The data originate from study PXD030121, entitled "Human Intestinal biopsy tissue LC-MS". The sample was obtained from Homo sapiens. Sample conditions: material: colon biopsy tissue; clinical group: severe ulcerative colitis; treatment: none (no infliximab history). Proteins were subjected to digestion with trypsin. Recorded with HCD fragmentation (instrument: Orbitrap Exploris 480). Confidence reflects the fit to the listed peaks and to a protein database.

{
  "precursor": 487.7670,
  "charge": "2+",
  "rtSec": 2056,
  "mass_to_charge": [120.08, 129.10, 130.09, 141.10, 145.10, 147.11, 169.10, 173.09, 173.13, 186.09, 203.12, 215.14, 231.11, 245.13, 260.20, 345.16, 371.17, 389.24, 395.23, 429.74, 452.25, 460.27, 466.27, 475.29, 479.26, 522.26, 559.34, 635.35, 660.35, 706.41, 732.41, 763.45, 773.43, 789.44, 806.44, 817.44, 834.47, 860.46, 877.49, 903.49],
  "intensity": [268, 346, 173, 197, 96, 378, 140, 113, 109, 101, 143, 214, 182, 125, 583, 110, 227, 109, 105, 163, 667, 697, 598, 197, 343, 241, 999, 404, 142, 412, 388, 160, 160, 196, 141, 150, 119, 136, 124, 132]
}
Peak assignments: 147.11 [y1 +K] | 260.20 [y2 +L] | 460.27 [y4 +AE] | 559.34 [y5 +V] | 706.41 [y6 +F] | 789.44 [y7 +T[-18.0106]] | 395.23 [y7++] | 903.49 [y8 +N] | 452.25 [y8++] | 186.09 [b2 +AN] | 129.10 [y1-H2O] | 130.09 [y1-NH3] | 479.26 [precursor-NH3++] | 203.12 [int(T[-18.0106]F-CO)] | 231.11 [int(T[-18.0106]F)] | 345.16 [int(NT[-18.0106]F)] | 120.08 [immonium F]
Assignment: ANT[-18.0106]FVAELK
Certainty: 90%
Next best: nothing close
Mods: dehydration on T3 | Molecular formula: C45H71N11O13 | Calculated mass: 973.5233 Da | Mass error: -3.9 ppm | Explained intensity: 57% | Cleavages seen: 7 of 8 | Species: Homo sapiens | Neutral mass: 973.519 Da | Stretches of unproven order: A6-E7